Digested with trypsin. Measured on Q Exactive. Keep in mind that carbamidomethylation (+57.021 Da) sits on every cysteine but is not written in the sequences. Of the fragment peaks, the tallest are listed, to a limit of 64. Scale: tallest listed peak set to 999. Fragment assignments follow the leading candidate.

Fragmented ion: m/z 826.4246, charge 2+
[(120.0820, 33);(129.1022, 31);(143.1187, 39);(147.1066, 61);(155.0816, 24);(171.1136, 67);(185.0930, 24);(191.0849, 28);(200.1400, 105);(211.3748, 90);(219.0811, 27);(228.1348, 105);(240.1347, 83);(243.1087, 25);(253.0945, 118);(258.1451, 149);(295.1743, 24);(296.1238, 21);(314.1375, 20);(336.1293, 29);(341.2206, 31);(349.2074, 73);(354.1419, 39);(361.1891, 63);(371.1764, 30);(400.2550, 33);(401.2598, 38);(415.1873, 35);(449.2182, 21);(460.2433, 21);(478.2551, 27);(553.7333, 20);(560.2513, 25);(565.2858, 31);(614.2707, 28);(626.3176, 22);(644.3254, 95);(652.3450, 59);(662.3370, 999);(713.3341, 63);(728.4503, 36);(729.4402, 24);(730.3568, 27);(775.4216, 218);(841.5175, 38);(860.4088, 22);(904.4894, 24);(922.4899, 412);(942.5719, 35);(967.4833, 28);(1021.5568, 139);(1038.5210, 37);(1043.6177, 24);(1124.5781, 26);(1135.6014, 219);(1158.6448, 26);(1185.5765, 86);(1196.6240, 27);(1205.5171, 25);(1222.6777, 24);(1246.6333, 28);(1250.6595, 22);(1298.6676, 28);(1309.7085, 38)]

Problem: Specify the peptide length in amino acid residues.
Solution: Length: 15 residues.

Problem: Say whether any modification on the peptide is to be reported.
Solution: None to report.

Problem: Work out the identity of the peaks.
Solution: [(349.21, "y3"), (478.26, "y4"), (565.29, "y5"), (662.34, "y6"), (775.42, "y7"), (922.49, "y8"), (1021.56, "y9"), (1135.60, "y10"), (171.11, "b2"), (258.15, "b3"), (730.36, "b7"), (129.10, "y1-H2O"), (460.24, "y4-H2O"), (644.33, "y6-H2O"), (1246.63, "y11-NH3"), (240.13, "b3-H2O"), (371.18, "b4-H2O"), (713.33, "b7-NH3"), (143.12, "a2"), (185.09, "int. PS"), (191.08, "int. SM-CO"), (219.08, "int. SM"), (243.11, "int. QN"), (296.12, "int. PSE-H2O"), (314.14, "int. PSE"), (361.19, "int. NVF"), (120.08, "imm F")]

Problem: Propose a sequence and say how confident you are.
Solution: {"GLSMQNVFIPSETTK": 0.99}

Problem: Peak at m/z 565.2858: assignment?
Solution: What appears at m/z 565.2858 is y5, namely the last 5 residues (SETTK), charge 1+.